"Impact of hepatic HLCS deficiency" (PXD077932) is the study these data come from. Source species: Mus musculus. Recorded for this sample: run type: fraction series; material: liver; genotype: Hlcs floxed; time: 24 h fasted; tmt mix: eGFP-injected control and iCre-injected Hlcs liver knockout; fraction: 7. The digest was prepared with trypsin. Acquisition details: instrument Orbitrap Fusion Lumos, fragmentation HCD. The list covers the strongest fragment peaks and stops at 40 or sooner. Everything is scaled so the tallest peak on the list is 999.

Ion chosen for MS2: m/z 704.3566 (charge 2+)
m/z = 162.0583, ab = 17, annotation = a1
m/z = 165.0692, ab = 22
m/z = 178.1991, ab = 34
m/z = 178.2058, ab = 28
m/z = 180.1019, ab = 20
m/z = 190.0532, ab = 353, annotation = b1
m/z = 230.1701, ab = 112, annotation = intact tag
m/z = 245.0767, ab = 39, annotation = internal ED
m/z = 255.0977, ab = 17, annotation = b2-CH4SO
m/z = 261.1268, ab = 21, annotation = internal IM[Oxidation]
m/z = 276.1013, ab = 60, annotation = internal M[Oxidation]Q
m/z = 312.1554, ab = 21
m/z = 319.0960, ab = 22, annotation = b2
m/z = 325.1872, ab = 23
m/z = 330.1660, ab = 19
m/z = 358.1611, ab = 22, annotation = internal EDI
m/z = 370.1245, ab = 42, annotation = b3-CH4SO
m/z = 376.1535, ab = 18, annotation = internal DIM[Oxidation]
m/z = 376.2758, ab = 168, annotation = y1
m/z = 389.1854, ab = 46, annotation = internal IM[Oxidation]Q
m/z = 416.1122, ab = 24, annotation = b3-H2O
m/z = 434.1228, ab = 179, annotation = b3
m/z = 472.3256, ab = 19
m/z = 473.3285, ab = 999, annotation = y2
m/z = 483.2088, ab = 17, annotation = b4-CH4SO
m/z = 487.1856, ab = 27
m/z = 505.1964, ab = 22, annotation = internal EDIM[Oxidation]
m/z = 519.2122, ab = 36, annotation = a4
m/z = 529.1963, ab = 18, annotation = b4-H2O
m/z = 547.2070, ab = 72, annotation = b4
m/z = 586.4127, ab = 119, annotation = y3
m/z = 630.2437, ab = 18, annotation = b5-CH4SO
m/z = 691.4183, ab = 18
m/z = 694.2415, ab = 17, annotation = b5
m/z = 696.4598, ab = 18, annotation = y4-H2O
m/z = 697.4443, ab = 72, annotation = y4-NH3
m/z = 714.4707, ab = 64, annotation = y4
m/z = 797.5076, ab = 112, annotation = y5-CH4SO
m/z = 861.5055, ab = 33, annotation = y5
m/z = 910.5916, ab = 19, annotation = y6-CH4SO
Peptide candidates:
1) [Acetyl]-M[Oxidation]EDIM[Oxidation]QLPK[TMT6plex], probability 99%
Elemental formula: C57[13C]4H103N12[15N]O20S2
Calculated monoisotopic mass: 1406.6988 Da
Precursor error: -0.1 ppm
Matched intensity: 92%
Bonds covered: 8 of 8
From protein: Replication protein A 14 kDa subunit (Rpa3, Q9CQ71)
Protein's organism: Mus musculus
Measured neutral mass: 1406.699 Da
Order not shown by the fragments: none